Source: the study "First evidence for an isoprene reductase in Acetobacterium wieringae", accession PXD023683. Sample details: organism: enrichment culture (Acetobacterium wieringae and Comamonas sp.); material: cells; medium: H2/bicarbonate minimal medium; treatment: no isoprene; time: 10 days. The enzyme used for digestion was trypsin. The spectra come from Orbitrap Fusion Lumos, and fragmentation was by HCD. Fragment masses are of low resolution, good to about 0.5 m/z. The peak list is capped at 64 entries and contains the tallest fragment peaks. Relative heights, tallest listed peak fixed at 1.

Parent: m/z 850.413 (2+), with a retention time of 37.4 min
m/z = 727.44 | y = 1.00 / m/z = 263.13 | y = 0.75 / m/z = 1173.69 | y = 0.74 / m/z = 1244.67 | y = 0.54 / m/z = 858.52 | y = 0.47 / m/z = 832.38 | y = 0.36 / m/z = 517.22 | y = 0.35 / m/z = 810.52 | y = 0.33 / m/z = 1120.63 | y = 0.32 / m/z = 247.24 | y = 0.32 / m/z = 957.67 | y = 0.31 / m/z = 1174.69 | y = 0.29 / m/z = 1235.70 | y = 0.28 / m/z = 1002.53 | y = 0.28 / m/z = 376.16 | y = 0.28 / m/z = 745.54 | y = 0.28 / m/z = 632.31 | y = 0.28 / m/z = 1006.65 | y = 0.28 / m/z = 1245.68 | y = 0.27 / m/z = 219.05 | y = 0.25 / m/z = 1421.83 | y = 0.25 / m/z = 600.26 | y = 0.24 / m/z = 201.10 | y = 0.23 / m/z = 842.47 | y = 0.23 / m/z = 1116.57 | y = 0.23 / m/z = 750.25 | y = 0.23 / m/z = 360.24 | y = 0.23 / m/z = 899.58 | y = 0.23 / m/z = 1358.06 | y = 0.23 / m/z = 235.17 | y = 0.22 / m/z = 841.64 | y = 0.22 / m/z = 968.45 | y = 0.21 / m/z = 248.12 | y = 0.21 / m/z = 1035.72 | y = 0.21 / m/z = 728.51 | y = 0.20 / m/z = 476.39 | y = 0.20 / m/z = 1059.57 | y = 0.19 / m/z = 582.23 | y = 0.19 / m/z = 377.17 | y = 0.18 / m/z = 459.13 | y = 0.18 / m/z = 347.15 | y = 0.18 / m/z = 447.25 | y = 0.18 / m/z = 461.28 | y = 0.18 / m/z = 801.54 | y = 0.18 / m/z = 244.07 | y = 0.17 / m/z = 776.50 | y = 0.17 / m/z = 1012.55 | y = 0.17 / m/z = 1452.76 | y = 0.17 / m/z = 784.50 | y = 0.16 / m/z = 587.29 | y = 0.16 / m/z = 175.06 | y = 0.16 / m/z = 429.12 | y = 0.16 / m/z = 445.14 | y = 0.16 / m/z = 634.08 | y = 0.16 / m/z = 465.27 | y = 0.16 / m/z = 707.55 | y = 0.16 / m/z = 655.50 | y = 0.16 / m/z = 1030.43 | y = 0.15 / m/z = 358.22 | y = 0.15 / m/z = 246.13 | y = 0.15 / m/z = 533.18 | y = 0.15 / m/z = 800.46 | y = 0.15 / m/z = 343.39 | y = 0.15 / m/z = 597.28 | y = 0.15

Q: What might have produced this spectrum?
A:
1) YDGEDYVLIDTAGLR [99%]

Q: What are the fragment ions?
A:
y1: 175.06
b4-H2O: 447.25
b4: 465.27
y5: 517.22
y6: 632.31
y7: 745.54
parent-H2O^2: 841.64
b7: 842.47
y8: 858.52
y9: 957.67
y10: 1120.63
y11: 1235.70
y13: 1421.83

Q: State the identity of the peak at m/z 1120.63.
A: m/z 1120.63 is due to y10, that is, the last 10 residues (YVLIDTAGLR), charge 1+.

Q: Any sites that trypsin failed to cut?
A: Missed cleavages: none.